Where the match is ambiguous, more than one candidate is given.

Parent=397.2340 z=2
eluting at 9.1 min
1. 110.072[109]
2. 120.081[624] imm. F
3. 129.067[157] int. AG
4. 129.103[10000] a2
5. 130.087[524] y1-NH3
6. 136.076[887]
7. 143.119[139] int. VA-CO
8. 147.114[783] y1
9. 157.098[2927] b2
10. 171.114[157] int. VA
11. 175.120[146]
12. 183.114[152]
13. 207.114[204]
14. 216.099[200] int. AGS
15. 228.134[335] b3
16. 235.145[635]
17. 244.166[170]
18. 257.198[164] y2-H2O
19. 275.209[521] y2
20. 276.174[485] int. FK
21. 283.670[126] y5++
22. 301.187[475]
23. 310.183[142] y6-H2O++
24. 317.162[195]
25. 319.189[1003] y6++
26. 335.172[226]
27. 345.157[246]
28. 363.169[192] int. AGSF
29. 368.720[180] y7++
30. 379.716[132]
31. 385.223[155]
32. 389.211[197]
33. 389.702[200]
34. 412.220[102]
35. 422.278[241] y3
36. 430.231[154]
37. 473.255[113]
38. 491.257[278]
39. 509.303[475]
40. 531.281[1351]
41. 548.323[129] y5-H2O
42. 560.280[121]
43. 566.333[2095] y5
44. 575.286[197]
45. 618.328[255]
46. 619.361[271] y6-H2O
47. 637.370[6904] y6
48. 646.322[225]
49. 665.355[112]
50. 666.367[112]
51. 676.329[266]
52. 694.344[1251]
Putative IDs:
#1 GVAGSFKK, 99%
Chemical formula: C36H60N10O10 | Calculated mass: 792.4494 Da | Error: +5.1 ppm | Matched intensity: 76% | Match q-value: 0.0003 | Source protein: Pre-heme d1 synthase (ahbC, A0A4V0YR99) | Position in protein: 158-165 | Measured neutral mass: 792.453 Da

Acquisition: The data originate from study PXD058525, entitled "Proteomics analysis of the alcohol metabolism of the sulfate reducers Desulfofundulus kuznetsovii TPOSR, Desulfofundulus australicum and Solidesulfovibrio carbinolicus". Experimental condition: material: cells; genotype: wild type; treatment: electron donor: methanol; dose: 20 mM; medium: sulfate basal medium with cobalt and vitamin B12; time: mid-exponential phase. Digest: trypsin. Fragmentation was carried out by HCD, with Orbitrap Exploris 480 as the instrument.